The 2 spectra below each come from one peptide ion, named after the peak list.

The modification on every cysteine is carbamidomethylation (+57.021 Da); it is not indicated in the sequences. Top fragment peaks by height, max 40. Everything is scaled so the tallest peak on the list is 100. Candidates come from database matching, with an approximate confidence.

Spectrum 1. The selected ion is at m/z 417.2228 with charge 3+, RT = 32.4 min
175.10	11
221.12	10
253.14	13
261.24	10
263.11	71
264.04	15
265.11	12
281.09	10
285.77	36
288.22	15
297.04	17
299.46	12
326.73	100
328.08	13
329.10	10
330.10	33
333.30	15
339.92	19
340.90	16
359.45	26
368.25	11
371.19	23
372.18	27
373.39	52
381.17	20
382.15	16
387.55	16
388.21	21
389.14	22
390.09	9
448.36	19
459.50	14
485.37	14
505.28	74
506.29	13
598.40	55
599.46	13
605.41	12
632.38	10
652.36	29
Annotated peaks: y1 (175.10) | y3 (333.30) | y4 (448.36) | y5 (505.28) | y6 (652.36) | y6²⁺ (326.73) | b5 (485.37) | b6 (598.40) | b7²⁺ (373.39) | b9²⁺ (459.50) | b4-H2O (368.25) | y5 13C (506.29) | b6 13C (599.46)
Call: AAKDVLFGDSAR
Confidence in the match: very strong
Not ruled out: none close

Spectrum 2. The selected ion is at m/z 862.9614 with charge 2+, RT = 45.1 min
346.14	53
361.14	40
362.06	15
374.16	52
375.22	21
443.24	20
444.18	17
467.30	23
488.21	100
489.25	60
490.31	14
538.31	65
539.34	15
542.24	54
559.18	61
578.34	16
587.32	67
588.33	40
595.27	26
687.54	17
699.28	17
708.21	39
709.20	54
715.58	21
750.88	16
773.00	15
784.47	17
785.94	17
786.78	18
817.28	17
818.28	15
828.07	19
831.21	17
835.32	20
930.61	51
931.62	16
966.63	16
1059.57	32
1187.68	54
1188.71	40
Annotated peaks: y3 (374.16) | y6 (687.54) | y9 (930.61) | y10 (1059.57) | y12 (1187.68) | y15²⁺ (715.58) | y16²⁺ (750.88) | b5 (467.30) | b6 (538.31) | b7 (595.27) | b7-NH3 (578.34) | b10-NH3 (835.32) | b6 13C (539.34) | y9 13C (931.62) | y12 13C (1188.71)
Call: [Gln->pyro-Glu]-QIAGNAGAEGSVVVDKVK
Confidence in the match: very strong
Not ruled out: none close

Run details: enzyme=trypsin. Spectrometer: LTQ Orbitrap XL ETD. Fragment m/z values are accurate only to about 0.5.